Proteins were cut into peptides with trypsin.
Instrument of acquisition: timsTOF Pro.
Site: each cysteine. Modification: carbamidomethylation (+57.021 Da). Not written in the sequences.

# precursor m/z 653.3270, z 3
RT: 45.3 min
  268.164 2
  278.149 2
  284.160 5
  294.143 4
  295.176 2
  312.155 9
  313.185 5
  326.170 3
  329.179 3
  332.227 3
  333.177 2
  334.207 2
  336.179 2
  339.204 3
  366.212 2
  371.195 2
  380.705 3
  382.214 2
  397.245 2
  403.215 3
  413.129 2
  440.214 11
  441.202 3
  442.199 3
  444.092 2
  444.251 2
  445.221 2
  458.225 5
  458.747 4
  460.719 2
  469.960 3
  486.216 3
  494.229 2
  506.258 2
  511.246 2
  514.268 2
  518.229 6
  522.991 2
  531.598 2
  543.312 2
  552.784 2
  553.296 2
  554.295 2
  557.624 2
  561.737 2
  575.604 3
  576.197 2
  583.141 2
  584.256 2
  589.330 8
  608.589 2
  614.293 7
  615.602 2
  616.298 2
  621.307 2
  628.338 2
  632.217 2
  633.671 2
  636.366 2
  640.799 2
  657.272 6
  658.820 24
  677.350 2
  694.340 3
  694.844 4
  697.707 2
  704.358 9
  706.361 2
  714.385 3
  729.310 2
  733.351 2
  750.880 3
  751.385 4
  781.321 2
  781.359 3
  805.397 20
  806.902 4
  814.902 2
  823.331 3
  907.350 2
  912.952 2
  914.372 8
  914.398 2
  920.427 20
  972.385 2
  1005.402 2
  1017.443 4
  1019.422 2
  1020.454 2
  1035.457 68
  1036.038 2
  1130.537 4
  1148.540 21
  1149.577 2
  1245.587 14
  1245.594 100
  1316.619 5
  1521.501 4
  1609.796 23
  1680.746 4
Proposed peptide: ESLQLAAPIDDTDQEGKK
Chance of being right: 0.99
Formula: C82H136N22O33
Calculated mass: 1956.9640 Da
Explained intensity: 65%
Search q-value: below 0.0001
Precursor neutral mass: 1956.959 Da
Ions assigned: 312.155 -> b3-18, 313.185 -> int QLA, 326.170 -> int PID, 329.179 -> int SLQ, 332.227 -> y3, 440.214 -> b4-18, 441.202 -> b4-17, 444.251 -> y4-17, 458.225 -> b4, 460.719 -> y8^2+, 518.229 -> y9^2+, 553.296 -> b5-18, 589.330 -> y5, 614.293 -> y11-18^2+, 657.272 -> int PIDDTD, 658.820 -> y12^2+, 694.340 -> y13^2+, 694.844 -> y13^2+ M+1, 704.358 -> y6, 750.880 -> y14^2+, 751.385 -> y14^2+ M+1, 805.397 -> y7, 814.902 -> y15^2+, 920.427 -> y8, 1017.443 -> y9-18, 1035.457 -> y9, 1130.537 -> y10-18, 1148.540 -> y10, 1245.594 -> y11, 1316.619 -> y12